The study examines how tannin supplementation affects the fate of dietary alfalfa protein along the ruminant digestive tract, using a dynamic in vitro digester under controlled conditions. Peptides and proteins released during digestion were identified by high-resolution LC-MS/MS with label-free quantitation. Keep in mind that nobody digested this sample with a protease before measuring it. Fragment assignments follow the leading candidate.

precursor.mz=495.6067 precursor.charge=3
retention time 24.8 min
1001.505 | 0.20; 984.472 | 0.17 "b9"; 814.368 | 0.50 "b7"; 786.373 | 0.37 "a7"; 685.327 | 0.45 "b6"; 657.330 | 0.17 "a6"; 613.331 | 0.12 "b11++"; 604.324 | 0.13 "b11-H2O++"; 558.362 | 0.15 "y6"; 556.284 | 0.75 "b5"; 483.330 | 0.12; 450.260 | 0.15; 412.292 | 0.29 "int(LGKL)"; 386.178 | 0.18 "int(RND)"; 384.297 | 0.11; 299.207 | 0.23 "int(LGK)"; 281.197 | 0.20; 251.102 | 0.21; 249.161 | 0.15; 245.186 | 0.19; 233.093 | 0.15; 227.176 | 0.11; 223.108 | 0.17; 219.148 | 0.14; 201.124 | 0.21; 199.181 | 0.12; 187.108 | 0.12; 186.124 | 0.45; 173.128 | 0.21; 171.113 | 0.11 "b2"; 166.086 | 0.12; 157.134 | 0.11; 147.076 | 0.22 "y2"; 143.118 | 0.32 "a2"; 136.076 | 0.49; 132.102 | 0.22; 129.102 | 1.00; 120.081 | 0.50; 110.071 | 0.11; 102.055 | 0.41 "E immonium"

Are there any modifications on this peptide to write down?
None to report.

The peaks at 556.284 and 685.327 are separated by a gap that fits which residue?
Measured gap 129.043 versus residue mass 129.043: a match to glutamate (E).

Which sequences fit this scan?
AVRNDEELGKLLAG (confident, 99%)

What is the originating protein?
Probable histone H2A.3 (Q1S053, Medicago truncatula), residues 96 to 109; number of other genes with the same peptide: 4.

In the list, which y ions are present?
y2 and y6.